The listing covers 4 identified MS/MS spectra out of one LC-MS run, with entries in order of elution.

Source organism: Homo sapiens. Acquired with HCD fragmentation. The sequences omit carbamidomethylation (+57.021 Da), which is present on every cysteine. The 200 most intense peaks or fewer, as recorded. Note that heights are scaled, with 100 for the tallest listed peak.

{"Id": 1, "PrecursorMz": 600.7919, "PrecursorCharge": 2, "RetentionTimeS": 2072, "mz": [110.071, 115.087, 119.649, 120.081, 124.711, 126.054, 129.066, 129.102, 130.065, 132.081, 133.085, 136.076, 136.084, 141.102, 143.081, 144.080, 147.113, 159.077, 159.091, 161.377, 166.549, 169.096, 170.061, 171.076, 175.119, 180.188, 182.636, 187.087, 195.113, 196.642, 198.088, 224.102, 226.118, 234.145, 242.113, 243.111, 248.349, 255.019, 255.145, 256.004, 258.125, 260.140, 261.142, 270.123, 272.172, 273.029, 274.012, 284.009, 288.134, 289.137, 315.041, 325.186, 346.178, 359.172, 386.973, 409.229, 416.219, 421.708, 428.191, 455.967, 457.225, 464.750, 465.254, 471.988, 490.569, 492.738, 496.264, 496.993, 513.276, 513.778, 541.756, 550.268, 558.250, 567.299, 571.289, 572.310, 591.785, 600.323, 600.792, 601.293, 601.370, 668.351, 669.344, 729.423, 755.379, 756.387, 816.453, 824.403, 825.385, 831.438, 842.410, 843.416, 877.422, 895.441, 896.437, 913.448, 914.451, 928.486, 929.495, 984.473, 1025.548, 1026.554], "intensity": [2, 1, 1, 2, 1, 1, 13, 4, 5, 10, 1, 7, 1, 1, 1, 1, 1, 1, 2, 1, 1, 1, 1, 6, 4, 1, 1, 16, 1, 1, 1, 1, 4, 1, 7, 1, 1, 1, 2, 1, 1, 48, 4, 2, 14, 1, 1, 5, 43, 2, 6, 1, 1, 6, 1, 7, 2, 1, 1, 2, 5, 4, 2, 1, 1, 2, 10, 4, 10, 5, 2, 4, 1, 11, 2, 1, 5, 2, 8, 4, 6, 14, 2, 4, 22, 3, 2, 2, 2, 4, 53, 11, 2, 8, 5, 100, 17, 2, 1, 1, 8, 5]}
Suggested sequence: TWASSTASHPR
Conf.: 0.99
Assigned peaks: 913.448 y9; 842.410 y8; 260.140 a2; 288.134 b2; 755.379 y7; 914.451 y9 13C; 668.351 y6; 272.172 y2; 567.299 y5; 843.416 y8 13C; 496.264 y4; 600.792 prec++; 895.441 y9-H2O; 409.229 y3; 359.172 b3; 591.785 prec-H2O++; 457.225 y9++; 896.437 y9-H2O 13C; 261.142 a2 13C; 175.119 y1; 601.293 prec++ 13C; 550.268 y10++; 756.387 y7 13C; 541.756 y10-NH3++; 289.137 b2 13C; 255.145 y2-NH3; 825.385 y8-NH3; 159.091 imm W; 824.403 y8-H2O; 110.071 imm H; 270.123 b2-H2O; 159.077 internal-AS; 428.191 b4-H2O; 421.708 y8++; 258.125 internal-WA

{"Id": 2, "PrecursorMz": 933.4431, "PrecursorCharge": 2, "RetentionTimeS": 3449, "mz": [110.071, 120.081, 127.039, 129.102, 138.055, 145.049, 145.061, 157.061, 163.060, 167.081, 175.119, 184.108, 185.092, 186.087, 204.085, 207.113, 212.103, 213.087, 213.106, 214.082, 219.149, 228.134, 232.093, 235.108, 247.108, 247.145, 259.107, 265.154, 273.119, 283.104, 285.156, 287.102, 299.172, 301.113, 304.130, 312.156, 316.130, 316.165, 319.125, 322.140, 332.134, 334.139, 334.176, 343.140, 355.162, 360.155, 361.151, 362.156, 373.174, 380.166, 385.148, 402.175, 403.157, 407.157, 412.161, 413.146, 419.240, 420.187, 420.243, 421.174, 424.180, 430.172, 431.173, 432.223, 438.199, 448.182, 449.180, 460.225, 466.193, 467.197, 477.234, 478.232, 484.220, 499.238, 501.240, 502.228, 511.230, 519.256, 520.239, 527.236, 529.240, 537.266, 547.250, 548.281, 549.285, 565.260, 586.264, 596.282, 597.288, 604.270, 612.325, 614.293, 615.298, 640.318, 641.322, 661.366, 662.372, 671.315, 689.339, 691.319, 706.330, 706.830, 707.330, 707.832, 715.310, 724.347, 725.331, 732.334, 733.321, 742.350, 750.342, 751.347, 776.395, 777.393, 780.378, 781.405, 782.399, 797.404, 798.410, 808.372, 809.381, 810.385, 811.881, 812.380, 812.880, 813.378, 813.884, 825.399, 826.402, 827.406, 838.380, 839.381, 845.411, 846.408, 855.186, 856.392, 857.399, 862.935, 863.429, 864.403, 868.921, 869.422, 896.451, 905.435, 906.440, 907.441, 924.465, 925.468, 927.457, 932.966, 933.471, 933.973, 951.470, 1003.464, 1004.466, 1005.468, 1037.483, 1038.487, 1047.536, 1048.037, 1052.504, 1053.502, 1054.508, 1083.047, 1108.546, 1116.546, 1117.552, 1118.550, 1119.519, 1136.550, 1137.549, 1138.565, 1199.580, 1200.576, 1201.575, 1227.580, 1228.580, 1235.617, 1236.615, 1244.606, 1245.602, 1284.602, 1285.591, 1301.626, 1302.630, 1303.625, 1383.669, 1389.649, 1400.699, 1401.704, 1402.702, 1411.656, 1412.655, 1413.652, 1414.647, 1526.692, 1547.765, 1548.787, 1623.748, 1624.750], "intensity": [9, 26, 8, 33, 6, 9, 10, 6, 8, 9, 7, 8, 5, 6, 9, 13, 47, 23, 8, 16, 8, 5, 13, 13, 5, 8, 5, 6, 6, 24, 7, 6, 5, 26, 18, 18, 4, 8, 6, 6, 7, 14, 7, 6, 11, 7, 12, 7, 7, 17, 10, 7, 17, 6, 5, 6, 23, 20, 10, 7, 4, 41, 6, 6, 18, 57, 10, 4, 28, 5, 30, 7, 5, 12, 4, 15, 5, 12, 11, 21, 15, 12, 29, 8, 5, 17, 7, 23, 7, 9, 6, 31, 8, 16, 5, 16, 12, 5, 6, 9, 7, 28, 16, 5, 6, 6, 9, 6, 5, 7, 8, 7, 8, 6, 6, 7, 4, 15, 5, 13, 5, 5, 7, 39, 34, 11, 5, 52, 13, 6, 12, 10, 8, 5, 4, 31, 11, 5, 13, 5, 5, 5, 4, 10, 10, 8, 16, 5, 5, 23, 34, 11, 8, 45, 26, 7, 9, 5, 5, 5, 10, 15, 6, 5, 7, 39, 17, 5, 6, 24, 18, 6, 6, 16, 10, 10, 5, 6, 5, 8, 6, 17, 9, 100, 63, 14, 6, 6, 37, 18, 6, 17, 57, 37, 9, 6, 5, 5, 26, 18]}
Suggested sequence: SGSSFVGQLFNQHPDVF
Conf.: 0.99
Assigned peaks: 1301.626 y11; 1302.630 y11 13C; 448.182 b5-H2O; 1003.464 y8; 1116.546 y9; 1400.699 y12; 856.392 y7; 614.293 y5; 477.234 y4; 547.250 b6-H2O; 466.193 b5; 301.113 b4-H2O; 1004.466 y8 13C; 120.081 imm F; 596.282 y5-H2O; 527.236 internal-FNQH; 1401.704 y12 13C; 304.130 internal-SSF-H2O; 438.199 a5; 312.156 internal-PDV; 565.260 b6; 1117.552 y9 13C; 380.166 internal-NQH; 1284.602 y11-NH3; 214.082 b3-H2O; 1303.625 y11 13C2; 232.093 b3; 863.429 b9; 537.266 a6; 838.380 y7-H2O; 857.399 y7 13C; 839.381 y7-H2O 13C; 1227.580 y10-NH3; 145.061 b2; 110.071 imm H; 725.331 y6-NH3; 604.270 b7-H2O; 247.145 y2-H2O; 1244.606 y10; 750.342 b8; 316.165 internal-SFV-H2O; 845.411 b9-H2O; 615.298 y5 13C; 742.350 y6; 334.176 internal-SFV; 597.288 y5-H2O 13C; 1005.468 y8 13C2; 285.156 internal-VGQ; 751.347 b8 13C; 724.347 y6-H2O; 319.125 b4; 1383.669 y12-NH3; 1402.702 y12 13C2; 1245.602 y10 13C; 322.140 internal-SSF; 1389.649 b13; 432.223 internal-FVGQ; 265.154 y2; 732.334 b8-H2O; 733.321 b8-NH3; 467.197 b5 13C; 1228.580 y10-NH3 13C; 846.408 b9-H2O 13C; 1118.550 y9 13C2; 1547.765 y13; 299.172 internal-GQL

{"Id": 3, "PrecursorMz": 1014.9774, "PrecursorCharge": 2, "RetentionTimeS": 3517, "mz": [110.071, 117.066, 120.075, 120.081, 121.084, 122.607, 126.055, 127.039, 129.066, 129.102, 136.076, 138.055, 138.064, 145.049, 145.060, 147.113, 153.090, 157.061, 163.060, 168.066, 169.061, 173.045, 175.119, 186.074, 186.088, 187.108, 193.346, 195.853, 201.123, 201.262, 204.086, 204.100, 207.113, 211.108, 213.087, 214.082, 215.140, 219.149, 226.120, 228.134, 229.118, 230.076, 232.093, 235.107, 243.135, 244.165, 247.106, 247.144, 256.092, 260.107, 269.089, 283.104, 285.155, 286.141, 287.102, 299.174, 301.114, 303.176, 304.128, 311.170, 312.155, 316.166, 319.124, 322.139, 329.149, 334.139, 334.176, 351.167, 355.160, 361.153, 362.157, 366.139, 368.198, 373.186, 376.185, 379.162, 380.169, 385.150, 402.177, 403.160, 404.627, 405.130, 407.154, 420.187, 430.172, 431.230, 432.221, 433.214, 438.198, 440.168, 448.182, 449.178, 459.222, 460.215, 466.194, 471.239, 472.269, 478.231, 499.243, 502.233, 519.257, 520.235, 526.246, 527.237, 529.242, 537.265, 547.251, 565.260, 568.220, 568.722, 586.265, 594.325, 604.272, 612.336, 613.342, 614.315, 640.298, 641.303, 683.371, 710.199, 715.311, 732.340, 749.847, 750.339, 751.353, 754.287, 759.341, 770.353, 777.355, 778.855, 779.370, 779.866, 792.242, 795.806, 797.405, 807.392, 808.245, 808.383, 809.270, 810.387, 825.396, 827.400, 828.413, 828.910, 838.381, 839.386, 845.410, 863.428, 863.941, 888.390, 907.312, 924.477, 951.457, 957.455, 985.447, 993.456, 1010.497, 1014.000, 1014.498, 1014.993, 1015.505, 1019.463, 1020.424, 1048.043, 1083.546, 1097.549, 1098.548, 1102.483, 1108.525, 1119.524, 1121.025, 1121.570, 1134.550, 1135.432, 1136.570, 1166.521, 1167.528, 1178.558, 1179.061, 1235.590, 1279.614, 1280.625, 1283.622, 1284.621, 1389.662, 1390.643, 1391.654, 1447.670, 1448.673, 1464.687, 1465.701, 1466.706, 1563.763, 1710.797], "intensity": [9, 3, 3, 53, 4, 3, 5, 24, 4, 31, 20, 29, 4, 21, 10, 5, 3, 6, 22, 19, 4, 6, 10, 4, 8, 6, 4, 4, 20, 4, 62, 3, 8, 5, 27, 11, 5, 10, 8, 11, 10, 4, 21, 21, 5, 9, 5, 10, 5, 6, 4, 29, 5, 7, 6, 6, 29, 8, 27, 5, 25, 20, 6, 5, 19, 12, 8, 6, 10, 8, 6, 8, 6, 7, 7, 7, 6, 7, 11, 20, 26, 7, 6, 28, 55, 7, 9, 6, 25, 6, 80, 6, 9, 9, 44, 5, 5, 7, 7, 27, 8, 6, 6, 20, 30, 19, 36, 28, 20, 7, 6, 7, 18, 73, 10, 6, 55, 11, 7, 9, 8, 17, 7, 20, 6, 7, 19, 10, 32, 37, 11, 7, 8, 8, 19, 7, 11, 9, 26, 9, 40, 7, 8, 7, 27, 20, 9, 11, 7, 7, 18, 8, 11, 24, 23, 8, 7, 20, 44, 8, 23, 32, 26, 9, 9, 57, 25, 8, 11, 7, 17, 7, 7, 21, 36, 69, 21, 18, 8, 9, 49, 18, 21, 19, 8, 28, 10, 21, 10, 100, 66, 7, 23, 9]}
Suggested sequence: SGSSFVGQLFNQHPDVFY
Conf.: 0.99
Assigned peaks: 1464.687 y12; 448.182 b5-H2O; 1166.521 y9; 1465.701 y12 13C; 640.298 y5; 120.081 imm F; 1279.614 y10; 466.194 b5; 547.251 b6-H2O; 1019.463 y8; 777.355 y6; 301.114 b4-H2O; 565.260 b6; 1390.643 y11-NH3; 304.128 internal-SSF-H2O; 312.155 internal-PDV; 438.198 a5; 1563.763 y13; 1447.670 y12-NH3; 232.093 b3; 1167.528 y9 13C; 750.339 b8; 136.076 imm Y; 316.166 internal-SFV-H2O; 527.237 internal-FNQH; 759.341 y6-H2O; 329.149 y2; 537.265 a6; 604.272 b7-H2O; 1280.625 y10 13C; 732.340 b8-H2O; 641.303 y5 13C; 214.082 b3-H2O; 863.428 b9; 145.060 b2; 1391.654 y11-NH3 13C; 1448.673 y12-NH3 13C; 845.410 b9-H2O; 110.071 imm H; 459.222 internal-PDVF; 1710.797 y14; 432.221 internal-FVGQ; 1235.590 b12-NH3; 993.456 b10-NH3; 334.176 internal-SFV; 1389.662 b13; 379.162 internal-GSSF; 1010.497 b10; 1466.706 y12 13C2; 888.390 y7-NH3; 299.174 internal-GQL; 380.169 internal-NQH; 319.124 b4; 322.139 internal-SSF; 285.155 internal-VGQ; 121.084 imm F 13C; 204.100 a3; 117.066 a2

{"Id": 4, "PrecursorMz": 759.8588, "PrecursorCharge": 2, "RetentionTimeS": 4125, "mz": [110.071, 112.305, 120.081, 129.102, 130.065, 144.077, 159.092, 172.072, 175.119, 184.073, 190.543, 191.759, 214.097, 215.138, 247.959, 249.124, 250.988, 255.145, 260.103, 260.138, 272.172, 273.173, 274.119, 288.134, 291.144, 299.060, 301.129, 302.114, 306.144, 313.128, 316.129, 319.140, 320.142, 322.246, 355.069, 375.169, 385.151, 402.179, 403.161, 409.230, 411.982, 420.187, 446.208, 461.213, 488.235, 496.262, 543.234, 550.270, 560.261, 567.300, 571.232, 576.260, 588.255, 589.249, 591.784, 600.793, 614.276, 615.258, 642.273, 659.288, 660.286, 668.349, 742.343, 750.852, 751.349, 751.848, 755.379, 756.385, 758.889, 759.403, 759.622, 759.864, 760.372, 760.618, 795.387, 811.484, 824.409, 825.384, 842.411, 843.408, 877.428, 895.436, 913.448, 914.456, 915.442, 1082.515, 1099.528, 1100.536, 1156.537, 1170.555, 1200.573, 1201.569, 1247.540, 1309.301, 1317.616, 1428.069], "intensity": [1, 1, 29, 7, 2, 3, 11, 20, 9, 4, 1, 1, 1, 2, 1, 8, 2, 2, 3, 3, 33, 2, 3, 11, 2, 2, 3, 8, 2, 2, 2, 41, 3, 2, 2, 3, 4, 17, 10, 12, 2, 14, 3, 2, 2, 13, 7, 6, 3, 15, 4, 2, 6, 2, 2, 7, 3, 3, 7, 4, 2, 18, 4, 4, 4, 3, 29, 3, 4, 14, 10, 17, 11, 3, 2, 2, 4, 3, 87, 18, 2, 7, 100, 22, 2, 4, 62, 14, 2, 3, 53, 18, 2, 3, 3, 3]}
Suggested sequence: NGFTWASSTASHPR
Conf.: 0.99
Assigned peaks: 913.448 y9; 842.411 y8; 1099.528 y10; 1200.573 y11; 319.140 b3; 272.172 y2; 120.081 imm F; 755.379 y7; 914.456 y9 13C; 172.072 b2; 668.349 y6; 843.408 y8 13C; 1201.569 y11 13C; 402.179 b4-H2O; 567.300 y5; 1100.536 y10 13C; 420.187 b4; 496.262 y4; 409.230 y3; 288.134 internal-TW; 159.092 imm W; 403.161 b4-NH3; 175.119 y1; 302.114 b3-NH3; 249.124 internal-FT; 600.793 y11++; 895.436 y9-H2O; 550.270 y10++; 588.255 b5-H2O; 751.349 prec-NH3++; 750.852 prec-H2O++; 659.288 b6-H2O; 301.129 b3-H2O; 751.848 prec-NH3++ 13C; 756.385 y7 13C; 144.077 a2; 320.142 b3 13C; 825.384 y8-NH3; 260.138 internal-TW-CO; 1247.540 b12; 291.144 a3; 591.784 y11-H2O++; 660.286 b6-H2O 13C; 255.145 y2-NH3; 273.173 y2 13C; 306.144 internal-GFT; 110.071 imm H